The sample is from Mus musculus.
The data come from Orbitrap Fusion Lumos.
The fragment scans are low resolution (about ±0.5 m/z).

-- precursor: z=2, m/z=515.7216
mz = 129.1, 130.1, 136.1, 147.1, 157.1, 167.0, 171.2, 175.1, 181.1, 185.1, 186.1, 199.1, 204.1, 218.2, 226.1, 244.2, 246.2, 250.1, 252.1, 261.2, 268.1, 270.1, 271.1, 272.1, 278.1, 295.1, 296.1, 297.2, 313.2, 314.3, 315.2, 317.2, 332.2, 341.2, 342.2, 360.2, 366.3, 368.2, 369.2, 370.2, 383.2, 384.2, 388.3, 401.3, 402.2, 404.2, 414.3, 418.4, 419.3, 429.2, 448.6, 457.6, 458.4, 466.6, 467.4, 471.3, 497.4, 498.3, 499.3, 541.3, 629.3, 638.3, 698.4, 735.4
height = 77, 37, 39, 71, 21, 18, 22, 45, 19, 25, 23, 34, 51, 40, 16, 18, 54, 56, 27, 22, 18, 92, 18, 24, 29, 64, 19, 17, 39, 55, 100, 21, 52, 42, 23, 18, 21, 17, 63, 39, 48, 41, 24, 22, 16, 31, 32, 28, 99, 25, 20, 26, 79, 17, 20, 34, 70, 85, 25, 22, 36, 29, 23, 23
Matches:
- VPT(+79.97)PGS(+79.97)KGK	fairly high, 95%
Modified residues: phosphorylation on T3 and phosphorylation on S6 | Formula: C38H69N11O18P2 | Monoisotopic mass: 1029.4297 Da | Error: -1.0 ppm | Share of listed intensity explained: 20% | Observed mass: 1029.429 Da
Assignments: 129.1 [y1-H2O], 147.1 [y1], 204.1 [y2], 250.1 [y4++], 314.3 [y3-H2O], 332.2 [y3], 360.2 [b3-H2O], 401.3 [y4-H3PO4], 458.4 [y5-H3PO4]